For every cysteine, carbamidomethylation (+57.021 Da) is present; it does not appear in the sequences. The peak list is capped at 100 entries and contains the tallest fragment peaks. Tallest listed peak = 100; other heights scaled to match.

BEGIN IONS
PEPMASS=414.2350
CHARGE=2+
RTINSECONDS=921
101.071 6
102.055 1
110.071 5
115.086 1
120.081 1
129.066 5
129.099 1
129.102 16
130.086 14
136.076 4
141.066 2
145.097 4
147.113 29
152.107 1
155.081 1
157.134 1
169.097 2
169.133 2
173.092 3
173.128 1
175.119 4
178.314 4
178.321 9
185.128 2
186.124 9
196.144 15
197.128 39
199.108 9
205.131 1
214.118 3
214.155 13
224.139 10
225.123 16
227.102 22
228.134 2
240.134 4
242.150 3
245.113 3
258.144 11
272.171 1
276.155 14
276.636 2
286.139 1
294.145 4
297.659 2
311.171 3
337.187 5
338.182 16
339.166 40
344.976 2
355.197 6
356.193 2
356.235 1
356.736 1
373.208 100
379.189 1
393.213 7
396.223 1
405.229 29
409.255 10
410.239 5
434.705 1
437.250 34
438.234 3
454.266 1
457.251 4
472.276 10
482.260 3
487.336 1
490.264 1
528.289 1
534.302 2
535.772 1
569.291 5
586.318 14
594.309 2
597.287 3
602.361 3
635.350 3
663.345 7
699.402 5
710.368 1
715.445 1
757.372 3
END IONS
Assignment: QLNVPEK (prob. 99%)
Modified residues: none
Monoisotopic mass: 826.4549 Da
Matched intensity: 77%
Peak assignments: a1 = 101.071; imm E = 102.055; y1-H2O = 129.102; y1-NH3 = 130.086; y1 = 147.113; int VP-CO = 169.133; int NV-CO = 186.124; int VP = 197.128; int PE-CO = 199.108; int NV = 214.118; a2 = 214.155; b2-H2O = 224.139; b2-NH3 = 225.123; int PE = 227.102; int LN = 228.134; b2 = 242.150; y2-H2O = 258.144; y2 = 276.155; int NVP = 311.171; b3-H2O = 338.182; b3-NH3 = 339.166; y3-H2O = 355.197; b3 = 356.193; y3 = 373.208; precursor-H2O++ = 405.229; b4-H2O = 437.250; b4-NH3 = 438.234; y4-H2O = 454.266; y4 = 472.276; b5-H2O = 534.302; y5-NH3 = 569.291; y5 = 586.318; b6-H2O = 663.345; y6 = 699.402

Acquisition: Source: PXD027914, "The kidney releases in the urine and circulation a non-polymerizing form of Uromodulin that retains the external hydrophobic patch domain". Sample conditions: organism: Homo sapiens; method: Orbitrap Fusion Lumos, trypsin digest, EThcD. The enzyme used for digestion was trypsin. Acquired with HCD fragmentation.